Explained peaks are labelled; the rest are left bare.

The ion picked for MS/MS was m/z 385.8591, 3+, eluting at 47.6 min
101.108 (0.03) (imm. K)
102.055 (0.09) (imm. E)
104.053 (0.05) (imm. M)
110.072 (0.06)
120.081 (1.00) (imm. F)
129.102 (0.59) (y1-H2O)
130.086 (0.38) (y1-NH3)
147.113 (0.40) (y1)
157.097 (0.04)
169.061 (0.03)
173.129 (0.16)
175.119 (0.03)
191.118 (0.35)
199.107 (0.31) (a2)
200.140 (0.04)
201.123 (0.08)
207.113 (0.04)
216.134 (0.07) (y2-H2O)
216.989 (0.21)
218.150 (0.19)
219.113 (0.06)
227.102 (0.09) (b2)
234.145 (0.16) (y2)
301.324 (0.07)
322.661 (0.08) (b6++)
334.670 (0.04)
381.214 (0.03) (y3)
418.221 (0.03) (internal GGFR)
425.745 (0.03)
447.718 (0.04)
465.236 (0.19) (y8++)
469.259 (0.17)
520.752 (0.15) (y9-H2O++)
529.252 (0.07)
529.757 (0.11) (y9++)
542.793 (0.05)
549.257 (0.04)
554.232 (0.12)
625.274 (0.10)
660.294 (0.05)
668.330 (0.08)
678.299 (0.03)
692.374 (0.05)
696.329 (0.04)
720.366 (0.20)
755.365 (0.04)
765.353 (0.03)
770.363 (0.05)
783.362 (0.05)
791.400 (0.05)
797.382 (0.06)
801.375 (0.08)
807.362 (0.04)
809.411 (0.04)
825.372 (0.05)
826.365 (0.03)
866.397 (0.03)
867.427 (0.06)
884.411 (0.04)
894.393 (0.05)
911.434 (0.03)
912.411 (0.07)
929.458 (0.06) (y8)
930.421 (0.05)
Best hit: PEGGFRMFSK - 99%
Mods: none; Elemental formula: C52H78N14O14S; Calculated mass: 1154.5543 Da; Error: +1.0 ppm; Matched intensity: 54%; Cleavages seen: 6 of 9; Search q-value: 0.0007; Source protein: Plasma membrane calcium-transporting ATPase 4 (Atp2b4, Q6Q477); Location: 583-592

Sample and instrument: The sample was sourced from Mus musculus. Conditions of this sample: strain: C57BL/10J; extract: SDS lysate, MED FASP LysC and trypsin digest. Proteins were subjected to digestion with trypsin. MS instrument: Q Exactive HF | fragmentation: HCD.